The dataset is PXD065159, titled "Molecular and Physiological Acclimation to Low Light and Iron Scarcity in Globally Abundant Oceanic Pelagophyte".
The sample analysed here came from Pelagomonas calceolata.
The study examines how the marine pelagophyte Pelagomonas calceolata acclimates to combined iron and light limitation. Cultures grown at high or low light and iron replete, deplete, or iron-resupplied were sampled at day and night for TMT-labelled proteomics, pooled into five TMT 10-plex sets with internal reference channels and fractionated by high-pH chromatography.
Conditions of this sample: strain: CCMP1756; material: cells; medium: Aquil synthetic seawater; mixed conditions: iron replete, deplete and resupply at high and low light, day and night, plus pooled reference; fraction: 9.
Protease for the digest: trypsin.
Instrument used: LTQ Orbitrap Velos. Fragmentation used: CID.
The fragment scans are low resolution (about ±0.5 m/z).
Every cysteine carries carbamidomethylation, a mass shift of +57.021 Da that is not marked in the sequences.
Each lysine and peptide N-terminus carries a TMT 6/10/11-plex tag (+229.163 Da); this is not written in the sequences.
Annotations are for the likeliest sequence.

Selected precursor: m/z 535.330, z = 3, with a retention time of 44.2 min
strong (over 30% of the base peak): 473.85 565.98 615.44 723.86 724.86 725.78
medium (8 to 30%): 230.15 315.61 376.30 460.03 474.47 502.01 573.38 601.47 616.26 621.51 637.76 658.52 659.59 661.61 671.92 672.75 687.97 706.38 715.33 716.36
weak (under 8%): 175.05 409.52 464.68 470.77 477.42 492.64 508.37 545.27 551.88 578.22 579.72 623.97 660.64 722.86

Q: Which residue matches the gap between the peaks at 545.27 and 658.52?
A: The spacing of 113.25 matches leucine or isoleucine (L/I), whose residue mass is 113.08.

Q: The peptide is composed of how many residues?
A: Residue count: 10.

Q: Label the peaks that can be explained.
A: 175.05 is y1 +R | 545.27 is y5 | 658.52 is y6 +L | 637.76 is y9 2+ +EKE | 460.03 is b2 +TE | 473.85 is b4 2+ +KE | 565.98 is b6 2+ +LA | 615.44 is b7 2+ +V | 671.92 is b8 2+ +L | 715.33 is b9 2+ +S | 706.38 is b9-H2O 2+

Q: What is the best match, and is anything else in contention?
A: TEKELAVLSR
Assignment confidence: 0.99

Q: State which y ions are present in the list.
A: y1, y5, y6 and y9.

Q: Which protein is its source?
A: Flagellar associated protein (PCAL00307_LOCUS18816, A0A7S4A4J5), residues 109 to 118.

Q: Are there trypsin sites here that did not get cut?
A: Yes: after K3 (1 in all).

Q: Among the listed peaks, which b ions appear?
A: b2, b4, b6, b7, b8 and b9.